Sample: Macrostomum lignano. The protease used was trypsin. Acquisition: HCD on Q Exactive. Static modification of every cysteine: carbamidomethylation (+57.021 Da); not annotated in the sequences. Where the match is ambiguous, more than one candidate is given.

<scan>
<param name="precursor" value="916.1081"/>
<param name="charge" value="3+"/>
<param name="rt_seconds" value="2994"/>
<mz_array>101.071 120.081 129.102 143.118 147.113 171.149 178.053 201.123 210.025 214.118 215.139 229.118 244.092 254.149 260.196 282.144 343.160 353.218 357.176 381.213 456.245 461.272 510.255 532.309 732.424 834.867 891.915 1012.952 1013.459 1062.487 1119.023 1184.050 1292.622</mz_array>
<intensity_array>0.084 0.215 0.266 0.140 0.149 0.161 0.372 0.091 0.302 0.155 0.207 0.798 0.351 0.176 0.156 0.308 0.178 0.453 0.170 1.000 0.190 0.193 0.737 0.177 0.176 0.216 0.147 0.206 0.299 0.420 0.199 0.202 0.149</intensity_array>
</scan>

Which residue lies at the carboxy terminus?
K, that is, lysine.

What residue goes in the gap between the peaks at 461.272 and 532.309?
gap=71.037; residue=alanine (A); residue mass=71.037

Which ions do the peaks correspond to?
147.113 = y1 | 260.196 = y2 | 461.272 = y4 | 532.309 = y5 | 732.424 = y7 | 1292.622 = y12 | 834.867 = y15++ | 1012.952 = y18++ | 1062.487 = y19++ | 1119.023 = y20++ | 282.144 = b3 | 381.213 = b4 | 510.255 = b5 | 129.102 = y1-H2O | 254.149 = a3 | 353.218 = a4 | 201.123 = internal SI | 214.118 = internal VN | 229.118 = internal VE | 244.092 = internal NE | 343.160 = internal VNE | 357.176 = internal NEI | 456.245 = internal EIVN | 101.071 = imm Q | 1013.459 = y18++ 13C

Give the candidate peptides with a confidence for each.
(pyro)-QAVVEIVNEICSESKDDDSIASNLK [0.99]

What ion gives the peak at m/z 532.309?
Peak m/z 532.309 -> y5: the last 5 residues (ASNLK), charge 1+.

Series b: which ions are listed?
b3, b4 and b5.